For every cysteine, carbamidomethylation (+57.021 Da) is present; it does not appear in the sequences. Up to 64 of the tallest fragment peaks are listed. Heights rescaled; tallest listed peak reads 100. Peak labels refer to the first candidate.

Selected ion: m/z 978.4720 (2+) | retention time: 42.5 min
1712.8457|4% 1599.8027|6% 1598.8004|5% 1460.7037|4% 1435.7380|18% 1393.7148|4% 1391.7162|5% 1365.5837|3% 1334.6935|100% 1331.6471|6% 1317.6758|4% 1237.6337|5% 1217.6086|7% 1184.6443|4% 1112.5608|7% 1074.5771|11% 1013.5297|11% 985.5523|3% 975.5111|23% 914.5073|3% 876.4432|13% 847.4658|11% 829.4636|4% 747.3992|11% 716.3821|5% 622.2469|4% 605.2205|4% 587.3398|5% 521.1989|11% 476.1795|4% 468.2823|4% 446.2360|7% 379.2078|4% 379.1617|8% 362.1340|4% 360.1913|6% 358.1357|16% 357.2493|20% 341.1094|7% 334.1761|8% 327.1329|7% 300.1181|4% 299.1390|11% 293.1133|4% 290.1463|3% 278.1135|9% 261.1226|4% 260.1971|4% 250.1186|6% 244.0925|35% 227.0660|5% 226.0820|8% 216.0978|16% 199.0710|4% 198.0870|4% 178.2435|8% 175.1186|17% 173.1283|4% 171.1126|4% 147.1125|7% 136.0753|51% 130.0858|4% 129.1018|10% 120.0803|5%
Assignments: 136.08 imm. Y, 171.11 int(IG), 175.12 y1, 216.10 a2, 226.08 b2-H2O, 227.07 b2-NH3, 244.09 b2, 250.12 int(NY-CO), 261.12 int(PY), 278.11 int(NY), 290.15 y2, 341.11 b3-NH3, 358.14 b3, 360.19 int(PYV), 379.16 int(NYT), 446.24 y4, 521.20 b4, 605.22 b5-NH3, 622.25 b5, 747.40 y7, 876.44 y8, 975.51 y9, 1074.58 y10, 1237.63 y11, 1317.68 y12-NH3, 1334.69 y12, 1435.74 y13, 1598.80 y14, 1599.80 y14 13C, 1712.85 y15
Matches:
1) NENYTPYVVETSIGVDR: 0.99
Mods: none
Chemical formula: C85H130N22O31
Calculated mass: 1954.9272 Da
Precursor mass error: +1.1 ppm
Bond coverage: 12 of 16
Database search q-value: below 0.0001
Source protein: Glycine--tRNA ligase (glyQS, A0A2G8IB27)
Position in protein: 362-378
Taxon: Prevotella intermedia
Stretches of unproven order: N1-E2, T11-I13, G14-V15

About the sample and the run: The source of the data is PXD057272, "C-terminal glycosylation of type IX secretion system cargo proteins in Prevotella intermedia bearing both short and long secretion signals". Source organism: Prevotella intermedia ATCC 25611 = DSM 20706. Sample conditions: strain: ATCC 25611; medium: brain-heart infusion and tryptic soy broth with hemin, vitamin K and cysteine; time: 24 h growth. Digested with trypsin. Instrument = Orbitrap Fusion Lumos.